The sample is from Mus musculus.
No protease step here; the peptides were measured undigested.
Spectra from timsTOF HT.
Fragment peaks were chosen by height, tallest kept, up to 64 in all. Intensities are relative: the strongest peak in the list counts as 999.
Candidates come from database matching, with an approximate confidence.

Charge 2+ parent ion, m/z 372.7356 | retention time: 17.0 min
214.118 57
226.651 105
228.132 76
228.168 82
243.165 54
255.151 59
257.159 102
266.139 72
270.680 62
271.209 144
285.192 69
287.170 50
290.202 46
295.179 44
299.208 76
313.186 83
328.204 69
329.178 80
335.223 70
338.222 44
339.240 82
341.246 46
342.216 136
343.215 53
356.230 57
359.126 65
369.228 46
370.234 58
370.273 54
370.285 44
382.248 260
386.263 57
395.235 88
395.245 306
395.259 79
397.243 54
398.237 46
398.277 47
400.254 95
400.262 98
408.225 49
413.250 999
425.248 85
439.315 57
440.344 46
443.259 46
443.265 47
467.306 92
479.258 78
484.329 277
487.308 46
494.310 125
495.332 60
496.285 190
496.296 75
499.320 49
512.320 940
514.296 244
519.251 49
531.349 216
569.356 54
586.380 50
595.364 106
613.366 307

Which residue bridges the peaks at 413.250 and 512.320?
Peak-to-peak difference 99.070; matches valine (V), residue mass 99.068.

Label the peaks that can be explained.
531.35  y5
214.12  b3
342.22  b4
413.25  b5
512.32  b6
613.37  b7
395.24  b5-H2O
494.31  b6-H2O
285.19  internal GVK
299.21  internal VKA
356.23  internal GVKA
398.28  internal VKAV
400.25  internal KAVT

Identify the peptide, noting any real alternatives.
* GGVKAVTL - secure

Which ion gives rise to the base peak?
The peak at m/z 413.250 belongs to b5, i.e. the first 5 residues (GGVKA), charge 1+.